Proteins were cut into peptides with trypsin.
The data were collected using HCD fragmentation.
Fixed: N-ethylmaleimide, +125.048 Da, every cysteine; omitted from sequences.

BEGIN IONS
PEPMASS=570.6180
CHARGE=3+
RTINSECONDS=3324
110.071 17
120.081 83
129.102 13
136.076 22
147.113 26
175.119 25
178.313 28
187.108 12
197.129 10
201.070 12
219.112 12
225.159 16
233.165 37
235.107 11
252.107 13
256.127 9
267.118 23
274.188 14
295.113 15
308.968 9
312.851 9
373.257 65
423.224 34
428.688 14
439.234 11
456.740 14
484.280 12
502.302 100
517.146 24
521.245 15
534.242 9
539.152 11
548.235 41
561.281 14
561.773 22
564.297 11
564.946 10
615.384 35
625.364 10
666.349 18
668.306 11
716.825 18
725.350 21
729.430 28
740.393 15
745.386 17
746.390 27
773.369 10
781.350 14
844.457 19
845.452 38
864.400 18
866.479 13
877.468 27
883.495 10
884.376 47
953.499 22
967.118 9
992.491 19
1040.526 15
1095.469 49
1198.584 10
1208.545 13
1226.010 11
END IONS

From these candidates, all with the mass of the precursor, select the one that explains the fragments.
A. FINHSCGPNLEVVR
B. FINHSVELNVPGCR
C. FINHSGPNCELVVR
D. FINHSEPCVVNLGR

Answer: A
b and y ions matched: 13 for A, 3 for B, 8 for C and 3 for D.

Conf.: very strong
Annotation: {"175.119": "y1", "274.188": "y2", "373.257": "y3", "502.302": "y4", "615.384": "y5", "729.430": "y6", "883.495": "y8", "1198.584": "y10", "725.350": "y12^2+", "884.376": "b7", "1095.469": "b9", "548.235": "b9^2+", "1208.545": "b10", "484.280": "y4-18", "866.479": "y8-17", "716.825": "y12-17^2+", "773.369": "y13-17^2+", "233.165": "a2", "564.946": "precursor-17^3+", "110.071": "immonium H", "120.081": "immonium F"}